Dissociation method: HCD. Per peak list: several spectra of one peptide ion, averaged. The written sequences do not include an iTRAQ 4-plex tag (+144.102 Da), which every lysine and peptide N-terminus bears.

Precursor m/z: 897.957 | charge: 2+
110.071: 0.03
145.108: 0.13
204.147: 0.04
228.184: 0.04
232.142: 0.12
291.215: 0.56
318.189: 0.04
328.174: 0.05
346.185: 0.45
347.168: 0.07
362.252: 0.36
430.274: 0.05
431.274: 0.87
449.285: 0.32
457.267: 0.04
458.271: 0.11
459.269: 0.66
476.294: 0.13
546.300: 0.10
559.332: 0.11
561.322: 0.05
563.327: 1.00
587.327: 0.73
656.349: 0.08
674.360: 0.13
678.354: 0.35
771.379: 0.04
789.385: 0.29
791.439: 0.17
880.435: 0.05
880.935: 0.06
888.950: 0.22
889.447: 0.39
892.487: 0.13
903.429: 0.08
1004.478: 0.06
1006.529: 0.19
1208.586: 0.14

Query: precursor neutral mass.
With 1.00728 as the proton mass, (m/z − 1.00728) × 2 = 1793.899 Da.

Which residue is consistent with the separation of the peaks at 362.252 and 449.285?
The difference is 87.033, which corresponds to serine (S), residue mass 87.032.

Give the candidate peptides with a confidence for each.
SNIQSDNTLDNSAK
Confidence: 99%
Next best: -

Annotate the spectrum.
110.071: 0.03 ?
145.108: 0.13 intact tag
204.147: 0.04 a1+
228.184: 0.04 ?
232.142: 0.12 b1+
291.215: 0.56 y1+
318.189: 0.04 a2+
328.174: 0.05 b2-H2O+
346.185: 0.45 b2+
347.168: 0.07 ?
362.252: 0.36 y2+
430.274: 0.05 ?
431.274: 0.87 a3+
449.285: 0.32 y3+
457.267: 0.04 ?
458.271: 0.11 ?
459.269: 0.66 b3+
476.294: 0.13 ?
546.300: 0.10 y4-NH3+
559.332: 0.11 a4+
561.322: 0.05 ?
563.327: 1.00 y4+
587.327: 0.73 b4+
656.349: 0.08 b5-H2O+
674.360: 0.13 b5+
678.354: 0.35 y5+
771.379: 0.04 b6-H2O+
789.385: 0.29 b6+
791.439: 0.17 y6+
880.435: 0.05 ?
880.935: 0.06 ?
888.950: 0.22 parent-H2O++
889.447: 0.39 parent-NH3++
892.487: 0.13 y7+
903.429: 0.08 b7+
1004.478: 0.06 b8+
1006.529: 0.19 y8+
1208.586: 0.14 y10+

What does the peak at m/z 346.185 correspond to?
The m/z 346.185 peak is b2+, meaning the first 2 residues (SN), charge 1+.

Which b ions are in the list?
b1, b2, b3, b4, b5, b6, b7 and b8.

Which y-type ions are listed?
y1, y2, y3, y4, y5, y6, y7, y8 and y10.